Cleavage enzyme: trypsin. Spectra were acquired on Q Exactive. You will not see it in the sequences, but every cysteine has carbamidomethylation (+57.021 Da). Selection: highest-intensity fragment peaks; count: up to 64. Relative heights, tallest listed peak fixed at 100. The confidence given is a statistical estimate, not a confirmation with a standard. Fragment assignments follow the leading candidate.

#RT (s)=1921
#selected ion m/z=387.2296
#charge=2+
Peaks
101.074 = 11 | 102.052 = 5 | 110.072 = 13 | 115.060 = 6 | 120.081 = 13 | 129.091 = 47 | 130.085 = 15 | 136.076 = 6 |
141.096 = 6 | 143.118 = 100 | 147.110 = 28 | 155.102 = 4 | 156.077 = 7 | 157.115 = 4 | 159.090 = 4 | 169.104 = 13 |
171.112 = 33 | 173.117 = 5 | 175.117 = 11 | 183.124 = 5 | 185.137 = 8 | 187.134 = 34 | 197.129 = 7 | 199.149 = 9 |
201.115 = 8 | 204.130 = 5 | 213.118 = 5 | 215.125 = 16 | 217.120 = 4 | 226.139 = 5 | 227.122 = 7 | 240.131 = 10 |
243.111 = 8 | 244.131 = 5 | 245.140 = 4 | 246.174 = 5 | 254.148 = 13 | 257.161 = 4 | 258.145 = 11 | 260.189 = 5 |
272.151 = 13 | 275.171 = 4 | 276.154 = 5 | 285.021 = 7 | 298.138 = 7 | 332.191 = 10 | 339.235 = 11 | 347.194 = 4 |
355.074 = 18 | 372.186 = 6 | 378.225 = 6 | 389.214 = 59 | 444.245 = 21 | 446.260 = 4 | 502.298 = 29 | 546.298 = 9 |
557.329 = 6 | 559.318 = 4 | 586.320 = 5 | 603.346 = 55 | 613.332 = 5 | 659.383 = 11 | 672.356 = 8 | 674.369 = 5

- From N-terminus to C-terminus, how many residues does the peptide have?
  Number of residues: 8.

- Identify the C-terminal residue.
  K, lysine.

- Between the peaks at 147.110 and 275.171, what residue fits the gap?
  A gap of 128.061 fits glutamine (Q), residue mass 128.059.

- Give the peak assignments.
  130.085 [y1-NH3] | 143.118 [a2] | 147.110 [y1] | 171.112 [b2] | 243.111 [int GGQ] | 254.148 [b3-H2O] | 257.161 [y2-H2O] | 258.145 [y2-NH3] | 275.171 [y2] | 332.191 [y3] | 372.186 [y4-NH3] | 378.225 [prec-H2O++] | 389.214 [y4] | 502.298 [y5] | 586.320 [y6-NH3] | 603.346 [y6]

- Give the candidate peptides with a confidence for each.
  GLTLGGQK
Confidence in the match: confident

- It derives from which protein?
  Profilin-1 (PFN1, P07737), residues 63 to 70.